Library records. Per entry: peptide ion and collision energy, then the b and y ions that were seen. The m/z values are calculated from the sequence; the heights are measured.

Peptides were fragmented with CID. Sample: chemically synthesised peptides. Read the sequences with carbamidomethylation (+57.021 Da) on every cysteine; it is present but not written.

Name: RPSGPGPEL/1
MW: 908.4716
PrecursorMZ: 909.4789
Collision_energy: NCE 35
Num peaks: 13
254.161 41 b2
341.193 29 b3
358.197 53 y3
398.215 89 b4
415.219 16 y4
495.267 19 b5
512.271 182 y5
552.289 83 b6
569.293 107 y6
649.342 28 b7
656.325 44 y7
753.378 230 y8
778.384 999 b8

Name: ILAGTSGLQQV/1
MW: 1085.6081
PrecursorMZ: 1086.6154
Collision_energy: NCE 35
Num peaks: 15
355.234 6 b4
374.203 52 y3
456.282 19 b5
487.287 62 y4
543.314 30 b6
544.309 139 y5
600.335 127 b7
631.341 187 y6
713.419 325 b8
732.389 83 y7
789.410 413 y8
841.478 629 b9
860.447 712 y9
969.536 999 b10
973.531 43 y10

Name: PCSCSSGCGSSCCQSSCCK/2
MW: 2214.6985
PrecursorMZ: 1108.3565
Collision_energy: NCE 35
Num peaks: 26
345.123 21 b3
467.174 295 y3
505.153 82 b4
554.206 613 y4
588.699 65 y9²⁺
592.185 146 b5
641.238 519 y5
812.767 56 y14²⁺
856.284 244 y15²⁺
896.270 342 b8
929.327 671 y7
936.299 403 y16²⁺
979.815 441 y17²⁺
1176.390 930 y9
1263.422 638 y10
1320.444 901 y11
1447.416 132 b13
1480.474 503 y12
1537.496 999 y13
1575.475 390 b14
1624.528 782 y14
1662.507 440 b15
1711.560 548 y15
1749.539 172 b16
1909.570 316 b17
1958.622 543 y17

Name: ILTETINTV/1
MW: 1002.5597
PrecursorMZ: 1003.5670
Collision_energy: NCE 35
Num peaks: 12
328.223 155 b3
333.177 8 y3
446.261 21 y4
457.266 42 b4
547.309 105 y5
558.313 288 b5
671.397 731 b6
676.351 67 y6
777.399 206 y7
785.440 518 b7
886.488 999 b8
890.483 11 y8

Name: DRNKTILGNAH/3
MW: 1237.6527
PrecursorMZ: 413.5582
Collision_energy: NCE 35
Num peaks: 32
156.077 227 y1
171.082 6 y3²⁺
199.593 47 y4²⁺
227.114 73 y2
256.135 42 y5²⁺
257.640 26 b4²⁺
272.135 32 b2
308.164 155 b5²⁺
312.677 75 y6²⁺
341.157 37 y3
363.201 76 y7²⁺
364.706 183 b6²⁺
386.178 103 b3
398.178 948 y4
421.248 96 b7²⁺
427.248 10 y8²⁺
449.759 18 b8²⁺
484.270 36 y9²⁺
506.780 72 b9²⁺
511.262 999 y5
514.273 883 b4
542.299 93 b10²⁺
562.320 12 y10²⁺
615.321 58 b5
624.346 243 y6
725.394 36 y7
728.405 45 b6
841.489 3 b7
853.489 1 y8
898.510 1 b8
967.532 1 y9
1012.553 1 b9

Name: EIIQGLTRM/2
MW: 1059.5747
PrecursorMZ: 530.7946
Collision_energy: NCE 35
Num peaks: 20
150.058 11 y1
243.134 186 b2
289.160 8 y5²⁺
306.159 246 y2
353.189 173 y6²⁺
356.218 91 b3
407.207 552 y3
409.731 528 y7²⁺
456.269 992 b8²⁺
466.273 179 y8²⁺
484.277 126 b4
520.291 121 y4
541.298 26 b5
577.313 999 y5
654.382 72 b6
705.371 580 y6
755.430 52 b7
818.455 302 y7
911.531 170 b8
931.539 2 y8

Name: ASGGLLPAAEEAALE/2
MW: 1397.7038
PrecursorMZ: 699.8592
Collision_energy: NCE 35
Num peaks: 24
261.145 68 y2
273.119 2 b4
332.182 15 y3
386.203 67 b5
403.219 21 y4
499.287 519 b6
532.261 45 y5
596.340 16 b7
661.304 116 y6
667.377 53 b8
732.341 49 y7
738.414 114 b9
803.378 17 y8
867.457 64 b10
900.431 999 y9
996.500 42 b11
1013.515 134 y10
1067.537 59 b12
1126.599 4 y11
1138.574 359 b13
1183.620 3 y12
1240.642 1 y13
1251.658 112 b14
1327.674 1 y14

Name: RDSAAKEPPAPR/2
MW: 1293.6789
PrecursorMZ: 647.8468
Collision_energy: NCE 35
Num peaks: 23
272.135 102 b2
272.172 102 y2
315.172 12 b6²⁺
343.209 57 y3
359.167 10 b3
397.730 13 y7²⁺
428.220 20 b8²⁺
430.204 14 b4
440.262 13 y4
501.242 53 b5
512.265 21 b10²⁺
512.283 21 y10²⁺
537.314 999 y5
569.796 146 y11²⁺
629.337 502 b6
666.357 24 y6
758.379 463 b7
865.489 8 y8
952.485 25 b9
1023.522 79 b10
1023.558 79 y10
1120.575 7 b11
1138.585 43 y11

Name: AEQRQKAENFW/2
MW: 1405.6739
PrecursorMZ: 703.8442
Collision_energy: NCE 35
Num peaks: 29
201.087 38 b2
205.097 46 y1
307.156 182 b5²⁺
329.146 59 b3
352.166 304 y2
371.204 183 b6²⁺
397.695 68 y6²⁺
406.722 60 b7²⁺
466.208 129 y3
471.244 210 b8²⁺
485.247 329 b4
528.265 294 b9²⁺
539.775 69 y8²⁺
595.251 314 y4
601.799 999 b10²⁺
603.804 899 y9²⁺
613.305 436 b5
666.288 157 y5
668.326 422 y10²⁺
741.400 666 b6
794.383 221 y6
812.437 389 b7
922.442 32 y7
941.480 526 b8
1055.523 222 b9
1078.543 33 y8
1202.591 26 b10
1206.601 23 y9
1335.644 2 y10

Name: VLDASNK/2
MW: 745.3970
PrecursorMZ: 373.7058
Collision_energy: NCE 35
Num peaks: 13
147.113 185 y1
210.116 1 y4²⁺
213.160 309 b2
261.156 35 y2
267.630 3 y5²⁺
328.187 68 b3
348.188 25 y3
399.224 21 b4
419.225 54 y4
486.256 128 b5
534.252 999 y5
600.299 64 b6
647.336 89 y6

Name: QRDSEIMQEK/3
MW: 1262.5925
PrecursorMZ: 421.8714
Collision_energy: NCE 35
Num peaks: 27
143.087 5 b2²⁺
147.113 35 y1
202.611 8 y3²⁺
244.117 22 b4²⁺
268.131 159 y4²⁺
276.155 45 y2
308.638 355 b5²⁺
324.673 436 y5²⁺
365.180 429 b6²⁺
389.194 85 y6²⁺
400.194 146 b3
404.214 426 y3
430.700 51 b7²⁺
432.710 10 y7²⁺
487.226 52 b4
490.224 12 y8²⁺
494.729 31 b8²⁺
535.254 999 y4
559.251 64 b9²⁺
568.274 39 y9²⁺
616.269 518 b5
648.339 310 y5
729.353 124 b6
777.381 7 y6
860.393 9 b7
864.413 2 y7
979.440 1 y8

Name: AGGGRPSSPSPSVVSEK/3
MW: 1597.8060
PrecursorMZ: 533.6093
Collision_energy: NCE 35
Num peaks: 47
182.097 1 y3²⁺
186.087 8 b3
200.109 8 b5²⁺
243.109 5 b4
248.635 2 b6²⁺
276.155 6 y2
281.166 2 y5²⁺
292.151 8 b7²⁺
324.682 11 y6²⁺
335.667 87 b8²⁺
363.187 47 y3
373.208 999 y7²⁺
384.193 113 b9²⁺
399.210 32 b5
416.724 9 y8²⁺
427.709 791 b10²⁺
462.256 80 y4
465.251 699 y9²⁺
476.236 44 b11²⁺
496.263 42 b6
508.767 40 y10²⁺
519.752 34 b12²⁺
552.283 6 y11²⁺
561.324 61 y5
583.295 37 b7
600.809 33 y12²⁺
618.820 39 b14²⁺
648.356 101 y6
662.336 45 b15²⁺
670.327 488 b8
678.859 44 y13²⁺
707.370 59 y14²⁺
726.857 234 b16²⁺
735.881 706 y15²⁺
745.409 657 y7
764.392 338 y16²⁺
767.379 13 b9
832.441 79 y8
854.411 340 b10
929.494 48 y9
951.464 1 b11
1016.526 3 y10
1038.496 2 b12
1103.558 1 y11
1137.565 1 b13
1200.611 1 y12
1236.633 1 b14